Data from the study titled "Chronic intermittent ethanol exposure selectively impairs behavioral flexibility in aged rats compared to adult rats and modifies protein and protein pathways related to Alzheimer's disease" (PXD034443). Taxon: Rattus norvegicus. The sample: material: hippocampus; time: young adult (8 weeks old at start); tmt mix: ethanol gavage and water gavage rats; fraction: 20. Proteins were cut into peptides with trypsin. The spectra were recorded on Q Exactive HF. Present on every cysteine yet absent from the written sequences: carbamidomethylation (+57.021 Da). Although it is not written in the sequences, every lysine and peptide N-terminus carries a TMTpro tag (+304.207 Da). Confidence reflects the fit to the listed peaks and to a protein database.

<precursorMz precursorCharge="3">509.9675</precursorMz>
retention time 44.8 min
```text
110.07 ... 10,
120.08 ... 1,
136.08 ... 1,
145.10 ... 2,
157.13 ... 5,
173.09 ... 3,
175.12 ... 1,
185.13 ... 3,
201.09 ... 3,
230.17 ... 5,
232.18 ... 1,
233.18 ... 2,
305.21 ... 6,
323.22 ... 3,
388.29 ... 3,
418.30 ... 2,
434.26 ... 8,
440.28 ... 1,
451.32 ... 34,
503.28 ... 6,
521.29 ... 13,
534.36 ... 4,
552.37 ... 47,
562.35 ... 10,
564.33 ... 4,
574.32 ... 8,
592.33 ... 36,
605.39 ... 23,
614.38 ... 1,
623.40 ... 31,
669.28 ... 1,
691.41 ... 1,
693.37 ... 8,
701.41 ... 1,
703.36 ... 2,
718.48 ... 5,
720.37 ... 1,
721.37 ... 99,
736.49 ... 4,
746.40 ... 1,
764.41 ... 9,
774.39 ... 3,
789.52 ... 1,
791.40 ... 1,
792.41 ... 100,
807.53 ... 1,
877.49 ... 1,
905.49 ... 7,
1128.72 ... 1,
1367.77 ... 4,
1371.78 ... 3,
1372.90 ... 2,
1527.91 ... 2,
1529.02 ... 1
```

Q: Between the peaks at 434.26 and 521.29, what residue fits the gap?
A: The step is 87.03; serine (S) has residue mass 87.03 and matches it.

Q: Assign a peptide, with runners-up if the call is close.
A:
1) ESAEALATK	0.99

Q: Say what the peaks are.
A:
- int AT-CO, 145.10
- int AL-CO, 157.13
- int AT, 173.09
- int AL, 185.13
- int AE, 201.09
- cleaved tag, 305.21
- b1, 434.26
- y1, 451.32
- b2-H2O, 503.28
- b2, 521.29
- y2-H2O, 534.36
- y2, 552.37
- a3, 564.33
- b3-H2O, 574.32
- b3, 592.33
- y3-H2O, 605.39
- y3, 623.40
- a4, 693.37
- b4-H2O, 703.36
- y4-H2O, 718.48
- b4, 721.37
- y4, 736.49
- a5, 764.41
- b5-H2O, 774.39
- y5-H2O, 789.52
- b5, 792.41
- y5, 807.53
- a6, 877.49
- b6, 905.49

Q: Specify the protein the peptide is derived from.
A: Shootin-1 (Shtn1, A0MZ67), residues 81 to 89.